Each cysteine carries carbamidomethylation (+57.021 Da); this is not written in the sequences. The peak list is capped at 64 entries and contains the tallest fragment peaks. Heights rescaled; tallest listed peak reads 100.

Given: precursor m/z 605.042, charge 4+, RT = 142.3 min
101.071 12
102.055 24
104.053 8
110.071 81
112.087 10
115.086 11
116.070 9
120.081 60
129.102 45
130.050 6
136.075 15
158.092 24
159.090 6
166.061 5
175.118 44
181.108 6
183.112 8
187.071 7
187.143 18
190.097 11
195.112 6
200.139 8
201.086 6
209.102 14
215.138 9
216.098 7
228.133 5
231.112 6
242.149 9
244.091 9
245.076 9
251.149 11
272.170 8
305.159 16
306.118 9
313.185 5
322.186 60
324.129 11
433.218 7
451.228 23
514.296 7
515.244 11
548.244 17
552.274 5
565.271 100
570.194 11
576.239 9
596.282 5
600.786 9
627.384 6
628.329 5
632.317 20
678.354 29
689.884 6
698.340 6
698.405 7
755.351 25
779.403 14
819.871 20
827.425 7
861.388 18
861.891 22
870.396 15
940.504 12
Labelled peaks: y1+ at 175.118, y2+ at 322.186, y3+ at 451.228, y4+ at 565.271, y5+ at 678.354, y6+ at 779.403, b2+ at 200.139, b5+ at 515.244, b6+ at 628.329, b8+ at 827.425, b9+ at 940.504, b12++ at 632.317, b14++ at 755.351, b15++ at 819.871, b16++ at 870.396, y1-NH3+ at 158.092, y2-NH3+ at 305.159, y3-H2O+ at 433.218, y4-NH3+ at 548.244, b2-NH3+ at 183.112, b16-H2O++ at 861.388, p-NH3++++ at 600.786, HA-CO internal at 181.108, EG internal at 187.071, TL-CO internal at 187.143, AE internal at 201.086, HA internal at 209.102, TL internal at 215.138, NE-CO internal at 216.098, LN internal at 228.133, LQ internal at 242.149, NE internal at 244.091, DE internal at 245.076, IH internal at 251.149, LQA internal at 313.185, HAD internal at 324.129, immonium Q at 101.071, immonium E at 102.055, immonium M at 104.053, immonium H at 110.071, immonium R-NH3 at 112.087, immonium F at 120.081, b16-H2O++ M+1 at 861.891
Potential peptides: {"KAEGELQAIHADMDETLNEFR": "99%"}
Mods: none
Chemical formula: C102H161N29O37S
Bond coverage: 13 of 20
Neutral mass: 2416.139 Da

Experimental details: The sample is from Brugia malayi. Recorded for this sample: material: microfilariae; time: microfilariae; treatment: PNGase F deglycosylation in 18O water; extract: total tryptic peptides (no enrichment). enzyme=trypsin. Instrument used: Q Exactive. Fragmentation used: HCD.